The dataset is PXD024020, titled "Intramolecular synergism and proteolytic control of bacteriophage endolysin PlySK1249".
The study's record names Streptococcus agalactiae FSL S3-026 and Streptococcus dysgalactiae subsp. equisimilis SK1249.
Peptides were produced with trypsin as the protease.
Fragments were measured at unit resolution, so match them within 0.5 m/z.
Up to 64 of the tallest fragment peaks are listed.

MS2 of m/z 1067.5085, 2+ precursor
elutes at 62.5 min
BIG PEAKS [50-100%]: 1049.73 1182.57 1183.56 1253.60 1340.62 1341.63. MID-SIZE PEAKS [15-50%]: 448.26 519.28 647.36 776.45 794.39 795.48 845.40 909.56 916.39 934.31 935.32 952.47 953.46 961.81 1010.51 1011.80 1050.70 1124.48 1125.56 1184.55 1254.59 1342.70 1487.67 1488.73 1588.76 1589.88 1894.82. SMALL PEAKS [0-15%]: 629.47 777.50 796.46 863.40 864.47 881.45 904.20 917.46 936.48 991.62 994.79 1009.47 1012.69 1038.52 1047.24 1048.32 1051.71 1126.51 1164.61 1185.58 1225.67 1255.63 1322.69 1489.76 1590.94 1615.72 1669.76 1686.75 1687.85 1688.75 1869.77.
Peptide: IVDSMTFSAGDTDFQASLTK
Confidence: secure, 99%
Other possibilities: nothing close
Chemical formula: C92H144N22O34S
Theoretical neutral mass: 2132.9936 Da
Mass error: +4.1 ppm
Measured neutral mass: 2133.002 Da
Residues the ladder does not order: I1-D3, S4-M5, T6-F7, D13-Q15, S17-K20
Assigned peaks: y4 448.26, y5 519.28, y6-H2O or b6-H2O 629.47, b6 or y6 647.36, y7-H2O or b7-H2O 776.45, b7 or y7 794.39, b8-H2O 863.40, b8-H2O M+1 864.47, b8 881.45, y17²⁺ 904.20, y8 909.56, b9 952.47, b9 M+1 953.46, b10-H2O 991.62, b10 1009.47, y9 1010.51, b11 1124.48, y10 1125.56, y10 M+1 1126.51, y11-H2O 1164.61, y11 1182.57, y11 M+1 1183.56, b12 1225.67, y12 1253.60, y12 M+1 1254.59, y13-H2O or b13-H2O 1322.69, y13 1340.62, y13 M+1 1341.63, y14 or b14 1487.67, y15 1588.76, y15 M+1 1589.88, b15 1615.72, b16-NH3 1669.76, b16 1686.75, b16 M+1 1687.85, b18-NH3 1869.77